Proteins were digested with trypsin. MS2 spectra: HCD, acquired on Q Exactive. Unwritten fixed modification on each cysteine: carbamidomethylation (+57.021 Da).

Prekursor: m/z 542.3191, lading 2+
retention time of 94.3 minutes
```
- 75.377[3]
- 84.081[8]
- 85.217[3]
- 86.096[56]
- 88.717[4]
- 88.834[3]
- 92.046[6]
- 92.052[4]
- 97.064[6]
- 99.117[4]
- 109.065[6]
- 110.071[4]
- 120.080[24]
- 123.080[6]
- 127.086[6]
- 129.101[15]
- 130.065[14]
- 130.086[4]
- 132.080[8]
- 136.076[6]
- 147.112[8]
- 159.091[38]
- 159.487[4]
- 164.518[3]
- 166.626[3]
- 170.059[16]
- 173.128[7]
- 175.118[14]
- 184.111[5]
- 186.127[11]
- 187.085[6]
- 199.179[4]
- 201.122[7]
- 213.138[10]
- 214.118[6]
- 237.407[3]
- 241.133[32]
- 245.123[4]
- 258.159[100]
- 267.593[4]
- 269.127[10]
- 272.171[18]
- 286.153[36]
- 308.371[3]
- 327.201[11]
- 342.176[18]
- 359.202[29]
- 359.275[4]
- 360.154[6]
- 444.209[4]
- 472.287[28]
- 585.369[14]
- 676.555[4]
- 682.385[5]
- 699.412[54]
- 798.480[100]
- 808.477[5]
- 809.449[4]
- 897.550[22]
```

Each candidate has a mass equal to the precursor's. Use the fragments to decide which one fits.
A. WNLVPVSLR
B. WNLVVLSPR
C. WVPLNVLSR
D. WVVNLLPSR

Option D: WVVNLLPSR. Match counts for b and y ions: 2 for A, 5 for B, 4 for C and 8 for D.

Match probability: 0.99
Fragment annotation:
m/z 175.118: y1+
m/z 359.202: y3+
m/z 472.287: y4+
m/z 585.369: y5+
m/z 699.412: y6+
m/z 798.480: y7+
m/z 897.550: y8+
m/z 286.153: b2+
m/z 245.123: y2-NH3+
m/z 342.176: y3-NH3+
m/z 682.385: y6-NH3+
m/z 258.159: a2+
m/z 214.118: int(VN)
m/z 327.201: int(VNL)
m/z 86.096: Imm-L/I
m/z 159.091: Imm-W